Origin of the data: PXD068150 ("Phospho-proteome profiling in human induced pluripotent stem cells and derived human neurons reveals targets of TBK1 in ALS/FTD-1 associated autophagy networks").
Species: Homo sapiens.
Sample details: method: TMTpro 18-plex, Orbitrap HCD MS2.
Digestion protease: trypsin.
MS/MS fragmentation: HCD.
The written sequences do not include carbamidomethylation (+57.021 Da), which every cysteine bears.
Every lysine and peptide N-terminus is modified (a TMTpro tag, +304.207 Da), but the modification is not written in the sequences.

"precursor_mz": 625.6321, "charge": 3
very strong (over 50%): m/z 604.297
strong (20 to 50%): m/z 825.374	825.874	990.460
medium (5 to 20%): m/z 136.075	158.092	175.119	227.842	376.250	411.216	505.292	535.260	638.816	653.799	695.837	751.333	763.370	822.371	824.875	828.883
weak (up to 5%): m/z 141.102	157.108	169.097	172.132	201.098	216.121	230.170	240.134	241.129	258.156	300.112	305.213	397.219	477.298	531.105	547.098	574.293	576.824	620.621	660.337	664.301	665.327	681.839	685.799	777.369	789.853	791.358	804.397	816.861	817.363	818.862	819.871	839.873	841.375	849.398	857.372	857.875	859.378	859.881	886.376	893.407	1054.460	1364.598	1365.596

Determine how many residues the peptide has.
13 residues long.

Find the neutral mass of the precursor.
Neutral mass = 3 × (m/z − 1.00728) = 1873.874 Da.

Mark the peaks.
m/z 175.119: y1 +R
m/z 886.376: y7
m/z 1054.460: y9 +PA
m/z 685.799: y11^2 +CR
m/z 376.250: b1 +A
m/z 505.292: b2 +E
m/z 665.327: b3 +C
m/z 411.216: b4^2 +R
m/z 574.293: b8^2
m/z 638.816: b9^2 +E
m/z 695.837: b10^2 +N
m/z 777.369: b11^2 +Y
m/z 157.108: y1-18
m/z 158.092: y1-17
m/z 258.156: y2-64
m/z 535.260: y4-64
m/z 664.301: y5-64
m/z 751.333: y6-64
m/z 822.371: y7-64
m/z 893.407: y8-64
m/z 990.460: y9-64
m/z 653.799: y11-64^2
m/z 804.397: b4-17
m/z 477.298: a2
m/z 604.297: precursor-64^3
m/z 240.134: internal-PAA
m/z 136.075: imm Y
m/z 305.213: intact tag

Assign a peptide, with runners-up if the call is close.
AECRPAASENYM[Oxidation]R
ID confidence: 0.99
Also possible: none found

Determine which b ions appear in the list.
b1, b2, b3, b4, b8, b9, b10 and b11.